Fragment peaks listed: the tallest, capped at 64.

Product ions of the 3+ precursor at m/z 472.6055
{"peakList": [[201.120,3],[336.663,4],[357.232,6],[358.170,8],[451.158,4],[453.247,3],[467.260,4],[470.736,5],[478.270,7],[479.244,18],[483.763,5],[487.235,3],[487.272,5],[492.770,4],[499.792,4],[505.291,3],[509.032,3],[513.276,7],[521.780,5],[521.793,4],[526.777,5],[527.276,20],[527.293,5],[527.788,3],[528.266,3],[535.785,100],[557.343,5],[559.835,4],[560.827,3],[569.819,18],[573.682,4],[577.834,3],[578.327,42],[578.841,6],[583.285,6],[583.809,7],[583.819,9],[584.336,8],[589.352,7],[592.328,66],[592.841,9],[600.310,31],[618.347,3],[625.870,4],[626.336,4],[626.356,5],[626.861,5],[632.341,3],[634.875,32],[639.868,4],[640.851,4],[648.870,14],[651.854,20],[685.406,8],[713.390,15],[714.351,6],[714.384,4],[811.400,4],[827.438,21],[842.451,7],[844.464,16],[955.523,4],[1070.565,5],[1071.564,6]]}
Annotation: {"589.35": "y5", "651.85": "y11^2+", "201.12": "b2", "600.31": "b5", "713.39": "b6", "827.44": "b7", "955.52": "b8", "478.27": "b8^2+", "1070.57": "b9", "535.79": "b9^2+", "592.33": "b10^2+", "648.87": "b11^2+", "521.78": "y9-NH3^2+", "583.29": "b5-NH3", "526.78": "b9-H2O^2+", "527.28": "b9-NH3^2+", "583.81": "b10-NH3^2+", "639.87": "b11-H2O^2+", "358.17": "NKD internal", "513.28": "RENL internal", "1071.56": "b9 isotope"}
Shortlist: {"ISRENLNKDLLT": "90%"}
Elemental formula: C60H106N18O21
Monoisotopic mass: 1414.7780 Da
Mass error: +11.8 ppm
Backbone bonds with an ion: 9 of 11
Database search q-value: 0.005
Taxon: Mus musculus
Precursor neutral mass: 1414.795 Da

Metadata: Organism: Mus musculus. Conditions of this sample: material: liver; extract: endogenous peptide extract. Was there a digestion step? No, the peptides were measured without protease treatment. MS instrument: timsTOF HT.